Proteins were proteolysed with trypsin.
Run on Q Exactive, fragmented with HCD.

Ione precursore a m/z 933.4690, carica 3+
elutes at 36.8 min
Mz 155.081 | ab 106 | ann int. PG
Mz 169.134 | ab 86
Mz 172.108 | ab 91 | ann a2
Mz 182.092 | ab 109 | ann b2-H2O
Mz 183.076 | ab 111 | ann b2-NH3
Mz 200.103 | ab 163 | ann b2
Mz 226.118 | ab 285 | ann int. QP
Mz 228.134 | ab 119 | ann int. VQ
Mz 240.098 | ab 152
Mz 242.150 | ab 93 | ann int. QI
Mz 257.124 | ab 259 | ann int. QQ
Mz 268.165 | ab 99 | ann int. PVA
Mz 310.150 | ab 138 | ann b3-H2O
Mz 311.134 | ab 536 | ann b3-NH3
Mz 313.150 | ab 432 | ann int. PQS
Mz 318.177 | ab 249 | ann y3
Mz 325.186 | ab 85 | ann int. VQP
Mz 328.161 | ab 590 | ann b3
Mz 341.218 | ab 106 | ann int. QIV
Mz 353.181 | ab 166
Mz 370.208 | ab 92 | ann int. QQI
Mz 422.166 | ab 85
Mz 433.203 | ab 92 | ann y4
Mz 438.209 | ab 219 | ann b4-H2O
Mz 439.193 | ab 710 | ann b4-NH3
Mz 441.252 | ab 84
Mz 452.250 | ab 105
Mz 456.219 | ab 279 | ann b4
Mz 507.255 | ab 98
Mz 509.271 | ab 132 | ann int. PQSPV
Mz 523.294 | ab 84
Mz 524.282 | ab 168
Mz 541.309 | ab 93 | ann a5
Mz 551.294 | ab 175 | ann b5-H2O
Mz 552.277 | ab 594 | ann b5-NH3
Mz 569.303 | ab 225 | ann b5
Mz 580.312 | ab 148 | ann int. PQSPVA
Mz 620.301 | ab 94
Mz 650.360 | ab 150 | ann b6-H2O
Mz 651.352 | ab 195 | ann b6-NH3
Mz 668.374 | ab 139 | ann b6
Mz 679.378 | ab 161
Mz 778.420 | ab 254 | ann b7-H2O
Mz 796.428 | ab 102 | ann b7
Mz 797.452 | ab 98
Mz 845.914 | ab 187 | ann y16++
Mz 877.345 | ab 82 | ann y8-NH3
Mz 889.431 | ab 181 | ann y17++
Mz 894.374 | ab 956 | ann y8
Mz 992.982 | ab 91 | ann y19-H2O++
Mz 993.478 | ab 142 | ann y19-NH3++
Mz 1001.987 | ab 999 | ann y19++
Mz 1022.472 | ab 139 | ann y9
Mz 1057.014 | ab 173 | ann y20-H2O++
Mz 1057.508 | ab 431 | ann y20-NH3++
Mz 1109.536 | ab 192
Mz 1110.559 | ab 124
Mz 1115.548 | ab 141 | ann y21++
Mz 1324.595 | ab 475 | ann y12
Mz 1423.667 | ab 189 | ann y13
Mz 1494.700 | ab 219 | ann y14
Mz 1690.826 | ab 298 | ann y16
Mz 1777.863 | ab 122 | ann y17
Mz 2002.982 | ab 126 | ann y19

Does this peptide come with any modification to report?
Yes, it is modified: carbamidomethylation on C21.

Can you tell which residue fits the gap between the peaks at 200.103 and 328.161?
For a gap of 128.058, the match is glutamine (Q), with residue mass 128.059.

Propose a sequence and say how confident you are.
QAQQIVQPQSPVAVSQSKPGC(+57.02)FDNGK (99%)

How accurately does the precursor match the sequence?
The computed m/z is 933.4679; the error is therefore +1.2 ppm.

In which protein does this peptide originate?
Fibronectin (Fn1, P11276), residues 33 to 58.

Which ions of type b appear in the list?
b2, b3, b4, b5, b6 and b7.

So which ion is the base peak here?
Assignment for m/z 1001.987: y19++, i.e. the last 19 residues (PQSPVAVSQSKPGCFDNGK), charge 2+.